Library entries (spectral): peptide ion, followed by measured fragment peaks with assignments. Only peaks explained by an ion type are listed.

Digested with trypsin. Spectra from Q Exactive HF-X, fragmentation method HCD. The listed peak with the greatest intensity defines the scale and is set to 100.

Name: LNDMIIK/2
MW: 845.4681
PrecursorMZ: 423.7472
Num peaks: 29
104.054 8 imm M
129.104 29 y1-H2O+
130.088 26 y1-NH3+
147.115 47 y1+
199.184 6 II-CO internal
200.142 9 a2+
211.110 20 b2-NH3+
217.139 5 MI-CO internal
219.083 4 DM-CO internal
227.179 4 II internal
228.138 17 b2+
230.080 11 ND internal
242.189 7 y2-H2O+
245.134 7 MI internal
247.078 18 DM internal
260.200 52 y2+
326.138 4 b3-NH3+
343.165 13 b3+
360.162 25 DMI internal
361.122 48 NDM internal
373.285 18 y3+
446.213 4 a4+
457.181 21 b4-NH3+
474.207 35 b4+
504.328 23 y4+
587.289 7 b5+
619.356 51 y5+
716.374 35 y6-NH3+
733.401 100 y6+
Confidence: high, 98%

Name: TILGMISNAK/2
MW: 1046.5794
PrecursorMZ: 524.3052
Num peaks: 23
104.055 3 imm M
129.104 15 y1-H2O+
130.088 3 y1-NH3+
143.120 3 LG-CO internal
147.115 5 y1+
171.115 2 LG internal
187.146 100 a2+
197.131 2 b2-H2O+
200.142 3 y2-H2O+
215.142 33 b2+
218.153 2 y2+
302.157 5 LGM internal
315.170 2 y3-NH3+
332.198 4 y3+
402.203 2 y4-NH3+
419.230 12 y4+
515.790 2 parent-NH3++
516.287 5 b5+
532.314 8 y5+
663.356 6 y6+
720.379 26 y7+
816.443 2 y8-NH3+
833.465 43 y8+
Confidence: high, 99%